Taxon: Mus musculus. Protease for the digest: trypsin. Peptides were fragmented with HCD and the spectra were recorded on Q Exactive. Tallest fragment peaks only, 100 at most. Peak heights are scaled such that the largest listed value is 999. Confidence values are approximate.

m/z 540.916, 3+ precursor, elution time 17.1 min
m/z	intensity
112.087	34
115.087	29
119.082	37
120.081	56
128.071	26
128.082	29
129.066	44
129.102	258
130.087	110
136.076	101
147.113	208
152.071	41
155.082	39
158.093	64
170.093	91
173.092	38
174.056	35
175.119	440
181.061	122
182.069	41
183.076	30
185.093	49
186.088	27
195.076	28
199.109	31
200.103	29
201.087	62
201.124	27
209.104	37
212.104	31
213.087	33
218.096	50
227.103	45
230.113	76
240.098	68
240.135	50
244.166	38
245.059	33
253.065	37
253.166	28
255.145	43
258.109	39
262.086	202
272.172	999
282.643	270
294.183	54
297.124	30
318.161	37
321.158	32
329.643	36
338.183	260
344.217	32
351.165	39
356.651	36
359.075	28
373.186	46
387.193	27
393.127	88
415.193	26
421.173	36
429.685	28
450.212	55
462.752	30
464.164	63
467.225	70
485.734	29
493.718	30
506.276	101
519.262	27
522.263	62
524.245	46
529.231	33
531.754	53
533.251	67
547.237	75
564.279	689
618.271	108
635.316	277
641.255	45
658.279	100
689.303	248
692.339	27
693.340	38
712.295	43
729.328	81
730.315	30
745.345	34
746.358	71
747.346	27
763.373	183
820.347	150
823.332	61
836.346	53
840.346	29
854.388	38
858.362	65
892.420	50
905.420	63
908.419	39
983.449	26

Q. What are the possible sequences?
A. NGKDQDAEQAPEYR (99%)

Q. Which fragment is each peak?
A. a3 272.172, y4 564.279, y1 175.119, y5 635.316, y4++ 282.643, y2 338.183, y6 763.373, immonium Y 136.076, b6 658.279, internal EQ-CO 230.113, y3 467.225, internal EQ-H2O 240.098, b8 858.362, y1-NH3 158.093, internal AE 201.087, y7 892.420, y6-H2O++ 373.186, b6-NH3 641.255, internal PE 227.103, b7-NH3 712.295, internal EQ 258.109, internal AE-CO 173.092, y5++ 318.161, b7-NH3++ 356.651, b6++ 329.643, b8-NH3++ 421.173, immonium R-NH3 112.087, b10++ 529.231, y2-NH3 321.158, internal PE-CO 199.109, b9++ 493.718, internal AE-H2O 183.076, internal QA 200.103, b8-H2O 840.346, b8++ 429.685, b4 415.193
Probably mixed in: NM(ox)MAAC(cam)DPR (2+), giving b2 262.086, b3 393.127, b4 464.164, y5 618.271, y6 689.303, y7 820.347